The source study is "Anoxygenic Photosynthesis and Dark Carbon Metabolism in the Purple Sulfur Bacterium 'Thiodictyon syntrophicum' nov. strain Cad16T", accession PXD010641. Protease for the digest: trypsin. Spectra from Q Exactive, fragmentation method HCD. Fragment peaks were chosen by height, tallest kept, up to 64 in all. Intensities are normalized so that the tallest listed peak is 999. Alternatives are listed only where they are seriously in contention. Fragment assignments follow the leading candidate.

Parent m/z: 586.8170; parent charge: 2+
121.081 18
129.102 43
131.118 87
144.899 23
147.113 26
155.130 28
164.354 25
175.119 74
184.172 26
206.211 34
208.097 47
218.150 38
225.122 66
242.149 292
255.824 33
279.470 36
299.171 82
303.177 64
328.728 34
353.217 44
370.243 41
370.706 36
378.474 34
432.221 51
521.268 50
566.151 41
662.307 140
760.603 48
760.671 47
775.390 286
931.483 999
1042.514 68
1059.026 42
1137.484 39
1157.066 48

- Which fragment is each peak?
  175.119 y1
225.122 b2-NH3
242.149 b2
299.171 b3
303.177 y2
432.221 y3
521.268 y9-H2O++
662.307 y5
775.390 y6
931.483 y8
1042.514 y9-NH3

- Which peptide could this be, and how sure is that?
  IQGVLTEEQR (secure)

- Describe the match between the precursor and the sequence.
  Calculated m/z 586.8171 implies an error of -0.2 ppm.

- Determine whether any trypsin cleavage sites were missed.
  None were missed.

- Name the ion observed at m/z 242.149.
  The signal at m/z 242.149 is annotated b2: the first 2 residues (IQ), charge 1+.